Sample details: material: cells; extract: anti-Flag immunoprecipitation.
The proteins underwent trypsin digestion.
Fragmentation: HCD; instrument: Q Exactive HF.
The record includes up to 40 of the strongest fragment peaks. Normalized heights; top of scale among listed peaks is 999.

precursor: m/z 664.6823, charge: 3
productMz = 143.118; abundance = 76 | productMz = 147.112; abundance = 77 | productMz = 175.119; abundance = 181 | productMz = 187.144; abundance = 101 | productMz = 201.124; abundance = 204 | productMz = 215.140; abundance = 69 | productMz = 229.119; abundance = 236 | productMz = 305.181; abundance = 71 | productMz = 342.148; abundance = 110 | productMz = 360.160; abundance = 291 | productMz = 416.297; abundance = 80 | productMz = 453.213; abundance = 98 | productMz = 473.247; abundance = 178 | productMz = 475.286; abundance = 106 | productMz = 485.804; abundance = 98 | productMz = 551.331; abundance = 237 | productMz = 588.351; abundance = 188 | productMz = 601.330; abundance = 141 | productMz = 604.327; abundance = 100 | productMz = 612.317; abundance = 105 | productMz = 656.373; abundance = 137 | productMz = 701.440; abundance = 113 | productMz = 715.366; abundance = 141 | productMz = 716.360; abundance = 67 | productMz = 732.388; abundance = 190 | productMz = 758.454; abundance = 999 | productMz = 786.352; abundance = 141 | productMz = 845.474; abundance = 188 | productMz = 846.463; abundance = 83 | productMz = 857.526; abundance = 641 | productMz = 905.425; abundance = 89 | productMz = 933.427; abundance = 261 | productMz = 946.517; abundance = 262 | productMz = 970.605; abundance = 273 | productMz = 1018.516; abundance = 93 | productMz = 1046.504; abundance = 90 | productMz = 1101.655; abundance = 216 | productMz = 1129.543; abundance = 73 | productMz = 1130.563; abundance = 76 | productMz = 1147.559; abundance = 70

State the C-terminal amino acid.
Residue: lysine (K).

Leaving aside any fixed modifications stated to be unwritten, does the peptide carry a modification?
Yes, record propionamide on C7.

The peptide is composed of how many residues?
Residue count: 18.

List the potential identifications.
#1 ATGRPEC(pam)FLTIQEGLASK	very likely, 90%

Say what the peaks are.
946.517 y9
933.427 b8
201.124 y4-NH3++
732.388 y7
845.474 y8
715.366 y7-NH3
786.352 b7
475.286 y5
612.317 b6
604.327 y6
1018.516 a9
1046.504 b9
905.425 a8
147.112 y1
1129.543 b10-H2O
305.181 y3
1147.559 b10

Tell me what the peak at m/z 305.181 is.
The peak at m/z 305.181 comes from y3, that is, the last 3 residues (ASK), charge 1+.

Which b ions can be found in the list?
b6, b7, b8, b9 and b10.

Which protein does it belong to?
U3 small nucleolar ribonucleoprotein protein MPP10 (MPHOSPH10, O00566), residues 21 to 38.

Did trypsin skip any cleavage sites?
Missed sites: 0.